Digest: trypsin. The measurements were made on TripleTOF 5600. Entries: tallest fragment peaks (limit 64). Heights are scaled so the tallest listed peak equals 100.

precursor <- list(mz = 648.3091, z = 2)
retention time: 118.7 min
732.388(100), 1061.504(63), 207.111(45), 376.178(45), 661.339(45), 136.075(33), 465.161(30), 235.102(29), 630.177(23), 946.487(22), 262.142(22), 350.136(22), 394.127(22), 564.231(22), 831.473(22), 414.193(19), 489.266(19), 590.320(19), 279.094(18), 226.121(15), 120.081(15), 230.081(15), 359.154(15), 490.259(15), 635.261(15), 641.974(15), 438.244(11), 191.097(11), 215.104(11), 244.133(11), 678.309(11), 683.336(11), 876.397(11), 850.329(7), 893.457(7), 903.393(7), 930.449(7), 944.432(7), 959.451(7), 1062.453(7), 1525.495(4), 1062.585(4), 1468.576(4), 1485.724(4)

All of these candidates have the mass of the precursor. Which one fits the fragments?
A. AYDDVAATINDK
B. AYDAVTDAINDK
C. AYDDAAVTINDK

A = AYDDVAATINDK. The b and y ion matches total 13 for A, 6 for B and 9 for C.

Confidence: very high, 99%
Interpreted peaks: imm Y = 136.075, a2 = 207.111, internal DV = 215.104, y2-18 = 244.133, y2 = 262.142, b3 = 350.136, y3-17 = 359.154, y3 = 376.178, internal YDD = 394.127, b4 = 465.161, y4 = 489.266, b5 = 564.231, y5 = 590.320, b6 = 635.261, y6 = 661.339, y7 = 732.388, y8 = 831.473, y9 = 946.487, y10 = 1061.504